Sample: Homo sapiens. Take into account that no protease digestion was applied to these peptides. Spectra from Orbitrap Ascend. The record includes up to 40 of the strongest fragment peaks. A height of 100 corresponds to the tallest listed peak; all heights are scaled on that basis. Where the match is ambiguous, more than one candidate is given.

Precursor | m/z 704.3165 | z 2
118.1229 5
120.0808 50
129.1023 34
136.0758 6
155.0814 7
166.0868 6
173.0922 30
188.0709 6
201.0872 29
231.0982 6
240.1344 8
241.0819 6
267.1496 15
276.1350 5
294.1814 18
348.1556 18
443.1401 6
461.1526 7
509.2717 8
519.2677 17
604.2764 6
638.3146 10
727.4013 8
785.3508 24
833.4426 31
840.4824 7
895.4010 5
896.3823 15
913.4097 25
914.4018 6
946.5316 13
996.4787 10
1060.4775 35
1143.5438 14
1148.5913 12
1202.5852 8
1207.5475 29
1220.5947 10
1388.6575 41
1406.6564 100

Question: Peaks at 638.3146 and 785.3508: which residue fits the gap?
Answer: With a residue mass of 147.0354, methionine (M) with oxidation matches the gap of 147.0362.

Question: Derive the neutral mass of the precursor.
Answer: M = (m/z − 1.00728) × 2 = 1406.618 Da.

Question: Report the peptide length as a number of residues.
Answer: The peptide is 11 residues long.

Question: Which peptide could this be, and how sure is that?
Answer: AEFFQM[Oxidation]ESQKF
Probability: 99%

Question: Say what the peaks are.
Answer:
| m/z | ion |
|---|---|
| 166.0868 | y1+ |
| 294.1814 | y2+ |
| 509.2717 | y4+ |
| 638.3146 | y5+ |
| 785.3508 | y6+ |
| 913.4097 | y7+ |
| 1060.4775 | y8+ |
| 1207.5475 | y9+ |
| 604.2764 | y9++ |
| 201.0872 | b2+ |
| 348.1556 | b3+ |
| 895.4010 | y7-H2O+ |
| 896.3823 | y7-NH3+ |
| 996.4787 | y8-CH4SO+ |
| 1143.5438 | y9-CH4SO+ |
| 173.0922 | a2+ |
| 276.1350 | FQ internal |
| 120.0808 | F immonium |
Probably mixed in: EESDIKWASRW (2+, m/z 703.84): b4+ 461.1526, y4+ 519.2677, y6+ 833.4426, y7+ 946.5316, y9+ 1148.5913, b10+ 1202.5852